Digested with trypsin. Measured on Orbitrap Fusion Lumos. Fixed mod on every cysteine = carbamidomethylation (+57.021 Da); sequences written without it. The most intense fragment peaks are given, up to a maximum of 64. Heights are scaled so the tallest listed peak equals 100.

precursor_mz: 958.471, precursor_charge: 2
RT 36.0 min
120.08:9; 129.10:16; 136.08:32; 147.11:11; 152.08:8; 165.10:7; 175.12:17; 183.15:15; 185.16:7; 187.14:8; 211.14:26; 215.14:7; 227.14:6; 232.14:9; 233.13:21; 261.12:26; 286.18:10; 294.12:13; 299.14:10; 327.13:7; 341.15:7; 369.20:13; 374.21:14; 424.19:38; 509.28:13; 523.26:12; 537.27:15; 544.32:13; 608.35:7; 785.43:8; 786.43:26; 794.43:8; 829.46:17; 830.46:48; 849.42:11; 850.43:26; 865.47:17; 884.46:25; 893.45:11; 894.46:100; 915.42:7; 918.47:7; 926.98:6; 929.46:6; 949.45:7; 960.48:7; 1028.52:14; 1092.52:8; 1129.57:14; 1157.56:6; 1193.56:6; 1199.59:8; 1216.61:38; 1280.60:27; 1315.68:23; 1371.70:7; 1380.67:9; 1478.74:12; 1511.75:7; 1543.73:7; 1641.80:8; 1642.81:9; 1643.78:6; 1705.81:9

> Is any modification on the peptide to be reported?
Modified: yes (oxidation on M10).

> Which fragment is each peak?
1216.61 y11-CH4SO
424.19 int. PYY
136.08 Y immonium
1280.60 y11
211.14 b2
1315.68 y12-CH4SO
865.47 y8-CH4SO
175.12 y1
183.15 a2
537.27 b4
1129.57 y10-CH4SO
1028.52 y9-CH4SO
374.21 b3
369.20 y3
509.28 a4
1478.74 y13-CH4SO
523.26 int. PYYV
1705.81 y14
232.14 y2
1642.81 y14-CH4SO 13C
1092.52 y9
1641.80 y14-CH4SO
794.43 y7-CH4SO
929.46 y8

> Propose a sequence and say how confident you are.
LPYYVSTYAM[Oxidation]QTIHGR - 0.99